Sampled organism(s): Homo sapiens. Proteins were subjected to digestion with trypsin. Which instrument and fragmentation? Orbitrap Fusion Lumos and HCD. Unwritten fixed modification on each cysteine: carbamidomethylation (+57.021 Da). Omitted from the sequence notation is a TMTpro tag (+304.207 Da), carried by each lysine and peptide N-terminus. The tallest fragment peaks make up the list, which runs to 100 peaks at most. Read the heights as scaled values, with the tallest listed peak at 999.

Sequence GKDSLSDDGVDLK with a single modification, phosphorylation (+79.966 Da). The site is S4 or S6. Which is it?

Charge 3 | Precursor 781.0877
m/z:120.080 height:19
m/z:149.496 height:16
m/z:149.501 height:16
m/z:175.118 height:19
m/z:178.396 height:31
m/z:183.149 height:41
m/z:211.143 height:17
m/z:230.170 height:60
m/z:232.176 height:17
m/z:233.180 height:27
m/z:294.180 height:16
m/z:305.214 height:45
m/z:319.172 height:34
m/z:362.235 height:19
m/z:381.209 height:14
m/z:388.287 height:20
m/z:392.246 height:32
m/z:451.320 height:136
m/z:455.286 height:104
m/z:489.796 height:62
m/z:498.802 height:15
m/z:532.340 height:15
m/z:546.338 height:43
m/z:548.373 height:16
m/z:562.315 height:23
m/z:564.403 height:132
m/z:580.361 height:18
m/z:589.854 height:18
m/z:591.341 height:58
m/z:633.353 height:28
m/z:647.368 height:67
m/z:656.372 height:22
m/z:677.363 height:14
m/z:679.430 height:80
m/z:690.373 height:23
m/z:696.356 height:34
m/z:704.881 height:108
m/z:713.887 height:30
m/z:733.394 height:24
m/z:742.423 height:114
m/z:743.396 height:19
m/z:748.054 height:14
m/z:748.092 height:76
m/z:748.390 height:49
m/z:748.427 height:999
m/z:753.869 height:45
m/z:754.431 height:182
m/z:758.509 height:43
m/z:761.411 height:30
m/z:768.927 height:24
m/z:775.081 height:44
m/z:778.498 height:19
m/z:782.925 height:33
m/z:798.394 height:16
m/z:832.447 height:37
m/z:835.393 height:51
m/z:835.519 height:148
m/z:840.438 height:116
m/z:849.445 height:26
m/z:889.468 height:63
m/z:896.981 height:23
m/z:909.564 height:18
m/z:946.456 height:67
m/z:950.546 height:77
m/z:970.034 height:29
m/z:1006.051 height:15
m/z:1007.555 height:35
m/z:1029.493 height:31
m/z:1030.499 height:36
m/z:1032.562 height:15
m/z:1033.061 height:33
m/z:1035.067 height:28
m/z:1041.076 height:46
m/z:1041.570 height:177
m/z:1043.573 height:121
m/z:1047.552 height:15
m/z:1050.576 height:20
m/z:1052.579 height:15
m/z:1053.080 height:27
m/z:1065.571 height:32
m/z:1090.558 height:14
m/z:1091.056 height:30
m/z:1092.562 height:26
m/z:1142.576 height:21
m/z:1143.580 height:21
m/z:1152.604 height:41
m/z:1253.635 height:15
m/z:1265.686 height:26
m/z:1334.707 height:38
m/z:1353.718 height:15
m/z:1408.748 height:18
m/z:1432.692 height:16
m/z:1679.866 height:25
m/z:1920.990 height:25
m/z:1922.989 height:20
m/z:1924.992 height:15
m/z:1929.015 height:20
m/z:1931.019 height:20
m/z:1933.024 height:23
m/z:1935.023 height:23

The site is S4, that is, GKDS[Phospho]LSDDGVDLK. S4, not S6, is consistent with y9++ at 633.353, y8 at 1152.604 and y9 at 1265.686.

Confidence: high
Assigned peaks:
305.214: cleaved tag
362.235: b1
451.320: y1
455.286: b3++
489.796: b4-H3PO4++
546.338: b5-H3PO4++
564.403: y2
589.854: b6-H3PO4++
633.353: y9++
647.368: b7-H3PO4++
679.430: y3
696.356: b7++
704.881: b8-H3PO4++
733.394: b9-H3PO4++
748.427: precursor-H3PO4+++
753.869: b8++
775.081: precursor-H2O+++
778.498: y4
782.925: b10-H3PO4++
835.519: y5
840.438: b11-H3PO4++
896.981: b12-H3PO4++
909.564: b3
950.546: y6
1065.571: y7
1152.604: y8
1265.686: y9
1334.707: y10-H3PO4
1408.748: b8-H3PO4
1432.692: y10
1679.866: b11-H3PO4